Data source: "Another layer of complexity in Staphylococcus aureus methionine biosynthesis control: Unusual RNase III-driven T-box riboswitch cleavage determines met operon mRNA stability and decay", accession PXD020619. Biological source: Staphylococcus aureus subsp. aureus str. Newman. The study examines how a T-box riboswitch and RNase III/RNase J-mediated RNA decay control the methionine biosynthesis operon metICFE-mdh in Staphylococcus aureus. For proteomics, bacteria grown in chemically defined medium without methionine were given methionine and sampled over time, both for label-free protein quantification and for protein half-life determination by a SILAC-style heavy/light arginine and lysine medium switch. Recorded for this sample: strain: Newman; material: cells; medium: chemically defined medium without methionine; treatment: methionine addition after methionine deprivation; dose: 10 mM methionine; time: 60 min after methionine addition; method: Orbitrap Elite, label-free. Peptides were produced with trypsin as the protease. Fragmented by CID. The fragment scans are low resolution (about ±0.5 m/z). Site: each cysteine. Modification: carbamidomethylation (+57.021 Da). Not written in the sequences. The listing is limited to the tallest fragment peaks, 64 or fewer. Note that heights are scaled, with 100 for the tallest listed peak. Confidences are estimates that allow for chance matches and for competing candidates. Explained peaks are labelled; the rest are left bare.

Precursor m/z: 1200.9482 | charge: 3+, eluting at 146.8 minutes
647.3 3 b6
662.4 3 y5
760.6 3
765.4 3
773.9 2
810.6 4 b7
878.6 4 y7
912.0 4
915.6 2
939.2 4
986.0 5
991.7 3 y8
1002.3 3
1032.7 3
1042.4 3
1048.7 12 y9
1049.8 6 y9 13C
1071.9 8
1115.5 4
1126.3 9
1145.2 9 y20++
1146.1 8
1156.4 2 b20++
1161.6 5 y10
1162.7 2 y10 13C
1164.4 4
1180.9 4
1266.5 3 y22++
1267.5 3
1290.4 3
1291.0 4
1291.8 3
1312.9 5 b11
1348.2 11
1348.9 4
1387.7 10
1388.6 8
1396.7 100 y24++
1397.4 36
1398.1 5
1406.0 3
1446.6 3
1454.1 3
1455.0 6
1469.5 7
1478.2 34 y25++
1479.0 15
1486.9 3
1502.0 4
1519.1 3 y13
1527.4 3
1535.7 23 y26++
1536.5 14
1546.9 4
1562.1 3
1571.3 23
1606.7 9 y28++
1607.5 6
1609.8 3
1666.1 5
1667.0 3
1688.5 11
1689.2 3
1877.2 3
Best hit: ILYAADYPYIEPEKLGVFLDELGLTDEEKEK 99%
Modifications: none
Elemental formula: C167H254N34O54
Monoisotopic mass: 3599.8175 Da
Mass error: +1.5 ppm
Explained intensity: 45%
Bond coverage: 13 of 30
Organism: Staphylococcus aureus
Order not shown by the fragments: I1-Y3, P8-Y9, I10-E11, P12-F18, L19-D20, T25-D26, E27-K31